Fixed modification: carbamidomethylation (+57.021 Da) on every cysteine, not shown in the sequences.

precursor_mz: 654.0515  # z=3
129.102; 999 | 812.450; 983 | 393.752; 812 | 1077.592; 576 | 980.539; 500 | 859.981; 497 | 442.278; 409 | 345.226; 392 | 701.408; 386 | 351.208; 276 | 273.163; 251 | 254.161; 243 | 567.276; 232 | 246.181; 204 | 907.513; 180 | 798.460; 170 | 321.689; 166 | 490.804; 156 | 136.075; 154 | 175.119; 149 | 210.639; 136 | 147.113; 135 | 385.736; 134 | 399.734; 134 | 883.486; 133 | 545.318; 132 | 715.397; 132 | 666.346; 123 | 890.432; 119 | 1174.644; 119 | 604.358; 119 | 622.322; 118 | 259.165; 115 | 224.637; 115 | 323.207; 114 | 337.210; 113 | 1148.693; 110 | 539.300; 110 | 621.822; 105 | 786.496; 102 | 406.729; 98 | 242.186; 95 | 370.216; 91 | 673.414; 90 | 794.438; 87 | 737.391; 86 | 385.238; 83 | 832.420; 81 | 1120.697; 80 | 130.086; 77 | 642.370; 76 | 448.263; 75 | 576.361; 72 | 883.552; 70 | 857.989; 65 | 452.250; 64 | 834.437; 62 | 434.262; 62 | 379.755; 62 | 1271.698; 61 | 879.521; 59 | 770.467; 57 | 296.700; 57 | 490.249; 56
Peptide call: LKPRPPPPPPAPPKEDVK (prob. 0.99)
PTMs: none; Elemental formula: C92H150N24O23; Share of listed intensity explained: 71%; Protein's organism: Homo sapiens; Measured neutral mass: 1959.133 Da; Stretches of unproven order: L1-K2, P3-P5, P13-K14, E15-D16
Matched peaks: 129.102 = y1-H2O, 130.086 = y1-NH3, 147.113 = y1, 242.186 = b2, 246.181 = y2, 254.161 = int PR, 296.700 = b5++, 323.207 = int PPK, 345.226 = b6++, 385.238 = b7-NH3++, 393.752 = b7++, 406.729 = y7++, 442.278 = b8++, 448.263 = int PRPP, 452.250 = int PPKE, 490.249 = y4, 490.804 = b9++, 539.300 = y10++, 545.318 = int PRPPP, 567.276 = int PPKED, 642.370 = int PRPPPP, 666.346 = int PPKEDV, 715.397 = y6, 786.496 = b7, 794.438 = y7-H2O, 812.450 = y7, 857.989 = b16++, 859.981 = y16++, 883.486 = y8, 883.552 = b8, 907.513 = b17++, 980.539 = y9, 1077.592 = y10, 1120.697 = a11, 1148.693 = b11, 1174.644 = y11, 1271.698 = y12

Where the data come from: Sample species: Homo sapiens. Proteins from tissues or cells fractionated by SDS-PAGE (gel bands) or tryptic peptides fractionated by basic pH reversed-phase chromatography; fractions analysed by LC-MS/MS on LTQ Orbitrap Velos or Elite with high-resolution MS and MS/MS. Sample conditions: clinical group: histologically normal; time: fetal; material: heart; extract: basic reversed-phase peptide fractionation; method: basic reversed-phase fractionation, LTQ Orbitrap Elite; fraction: 23. Proteins were proteolysed with trypsin. MS2 fragmentation method: HCD.